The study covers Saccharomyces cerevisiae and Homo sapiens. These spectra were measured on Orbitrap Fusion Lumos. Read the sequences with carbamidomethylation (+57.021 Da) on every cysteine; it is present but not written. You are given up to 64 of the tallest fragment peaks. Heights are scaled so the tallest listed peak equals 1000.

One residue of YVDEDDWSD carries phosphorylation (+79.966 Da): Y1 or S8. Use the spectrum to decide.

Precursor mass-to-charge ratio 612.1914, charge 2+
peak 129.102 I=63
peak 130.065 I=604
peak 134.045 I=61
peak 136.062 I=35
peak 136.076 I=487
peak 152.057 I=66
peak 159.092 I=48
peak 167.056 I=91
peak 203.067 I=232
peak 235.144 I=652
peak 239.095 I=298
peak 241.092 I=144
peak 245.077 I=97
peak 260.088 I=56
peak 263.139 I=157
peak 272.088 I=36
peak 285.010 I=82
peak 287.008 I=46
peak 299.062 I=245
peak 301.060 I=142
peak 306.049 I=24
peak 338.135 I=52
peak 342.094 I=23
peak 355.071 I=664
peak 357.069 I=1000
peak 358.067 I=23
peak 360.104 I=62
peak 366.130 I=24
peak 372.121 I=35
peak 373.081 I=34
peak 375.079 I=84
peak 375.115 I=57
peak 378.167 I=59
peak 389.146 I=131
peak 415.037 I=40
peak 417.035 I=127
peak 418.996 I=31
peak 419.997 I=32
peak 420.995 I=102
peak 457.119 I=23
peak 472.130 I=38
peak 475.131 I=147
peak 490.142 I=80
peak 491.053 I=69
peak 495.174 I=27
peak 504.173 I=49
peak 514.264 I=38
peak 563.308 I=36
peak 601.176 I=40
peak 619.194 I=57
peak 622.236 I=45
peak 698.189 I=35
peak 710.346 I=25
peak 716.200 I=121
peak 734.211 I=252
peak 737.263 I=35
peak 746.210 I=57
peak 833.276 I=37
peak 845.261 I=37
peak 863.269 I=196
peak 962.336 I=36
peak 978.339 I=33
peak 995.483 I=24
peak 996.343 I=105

The modification sits at S8, so the peptide is YVDEDDWS(ph)D. S8, not Y1, is consistent with b2 at 263.139, b3 at 378.167 and b5 at 622.236.

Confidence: high
Peak annotations:
| m/z | ion |
|---|---|
| 134.045 | y1 |
| 136.076 | imm. Y |
| 159.092 | imm. W |
| 203.067 | y2-H3PO4 |
| 235.144 | a2 |
| 263.139 | b2 |
| 342.094 | internal-DED-H2O |
| 360.104 | internal-DED |
| 378.167 | b3 |
| 389.146 | y3-H3PO4 |
| 475.131 | internal-DEDD |
| 504.173 | y4-H3PO4 |
| 622.236 | b5 |
| 737.263 | b6 |
| 863.269 | y7-H3PO4 |
| 962.336 | y8-H3PO4 |